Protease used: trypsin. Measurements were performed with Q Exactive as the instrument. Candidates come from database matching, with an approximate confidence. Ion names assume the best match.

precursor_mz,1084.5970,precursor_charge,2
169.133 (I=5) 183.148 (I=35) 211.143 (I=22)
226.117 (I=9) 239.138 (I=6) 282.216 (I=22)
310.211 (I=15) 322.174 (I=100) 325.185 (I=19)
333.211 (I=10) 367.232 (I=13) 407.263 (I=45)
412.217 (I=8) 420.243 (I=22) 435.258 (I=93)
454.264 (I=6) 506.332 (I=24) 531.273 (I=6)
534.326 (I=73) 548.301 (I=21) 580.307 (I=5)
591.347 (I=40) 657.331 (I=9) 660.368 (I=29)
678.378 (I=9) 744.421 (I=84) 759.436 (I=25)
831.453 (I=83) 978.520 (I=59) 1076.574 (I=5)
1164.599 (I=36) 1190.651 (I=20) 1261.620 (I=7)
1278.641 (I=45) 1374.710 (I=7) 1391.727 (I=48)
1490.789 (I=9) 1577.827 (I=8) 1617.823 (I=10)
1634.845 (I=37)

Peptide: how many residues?
Residues: 20.

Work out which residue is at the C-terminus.
K, lysine.

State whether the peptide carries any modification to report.
Yes, namely cyclisation to pyroglutamate on the N-terminus.

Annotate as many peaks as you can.
333.211 y3 +SVK
420.243 y4 +S
548.301 y5 +Q
744.421 y7 +PV
831.453 y8 +S
978.520 y9 +F
1164.599 y10 +W
1278.641 y11 +N
1391.727 y12 +L
1490.789 y13 +V
1577.827 y14 +S
1634.845 y15 +G
322.174 b3 +(pyro)-QLP
435.258 b4 +L
534.326 b5 +V
591.347 b6 +G
678.378 b7 +S
1190.651 b11
531.273 y5-NH3
1261.620 y11-NH3
1374.710 y12-NH3
1617.823 y15-NH3
660.368 b7-H2O
759.436 b8-H2O
407.263 a4
506.332 a5
183.148 internal-LP-CO
211.143 internal-LP
310.211 internal-PLV
325.185 internal-PVQ
367.232 internal-PLVG
412.217 internal-SPVQ
454.264 internal-PLVGS

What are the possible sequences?
(pyro)-QLPLVGSVLNWFSPVQSSVK
How sure: strong

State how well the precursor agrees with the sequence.
The computed m/z is 1084.5911; the error is therefore +5.4 ppm.

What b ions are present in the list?
b3, b4, b5, b6, b7 and b11.

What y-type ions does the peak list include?
y3, y4, y5, y7, y8, y9, y10, y11, y12, y13, y14 and y15.

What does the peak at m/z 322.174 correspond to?
m/z 322.174, ion b3, the first 3 residues (QLP), charge 1+.